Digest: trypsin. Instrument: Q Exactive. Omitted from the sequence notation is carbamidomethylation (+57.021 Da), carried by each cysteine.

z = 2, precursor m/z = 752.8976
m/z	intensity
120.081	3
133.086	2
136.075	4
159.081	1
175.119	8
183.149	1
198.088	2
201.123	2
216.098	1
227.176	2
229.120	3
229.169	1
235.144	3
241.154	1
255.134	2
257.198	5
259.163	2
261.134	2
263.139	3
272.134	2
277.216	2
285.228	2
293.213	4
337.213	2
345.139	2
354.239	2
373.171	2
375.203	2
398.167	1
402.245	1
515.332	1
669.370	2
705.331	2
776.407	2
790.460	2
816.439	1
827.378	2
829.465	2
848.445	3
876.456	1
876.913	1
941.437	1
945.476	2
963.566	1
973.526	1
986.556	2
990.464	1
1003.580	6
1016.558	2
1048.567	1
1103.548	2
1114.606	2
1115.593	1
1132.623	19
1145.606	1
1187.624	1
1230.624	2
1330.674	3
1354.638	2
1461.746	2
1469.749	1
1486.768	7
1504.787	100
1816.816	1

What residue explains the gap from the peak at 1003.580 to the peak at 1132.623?
Taking the difference yields 129.043, in agreement with glutamate (E), residue mass 129.043.

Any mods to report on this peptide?
Negative.

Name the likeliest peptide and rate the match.
#1 SGLDEGRQFLLNR (high)

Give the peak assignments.
y1 175.119; y3 402.245; y4 515.332; y6 790.460; y8 1003.580; y9 1132.623; b4 373.171; b9 990.464; b10 1103.548; b12 1330.674; y2-NH3 272.134; y8-NH3 986.556; y9-H2O 1114.606; y9-NH3 1115.593; y10-NH3 1230.624; p 1504.787; F immonium 120.081

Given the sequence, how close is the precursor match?
m/z (calc) = 752.8970; error = +0.8 ppm.

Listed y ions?
y1, y3, y4, y6, y8 and y9.

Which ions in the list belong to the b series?
b4, b9, b10 and b12.

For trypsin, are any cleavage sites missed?
1, located after R7.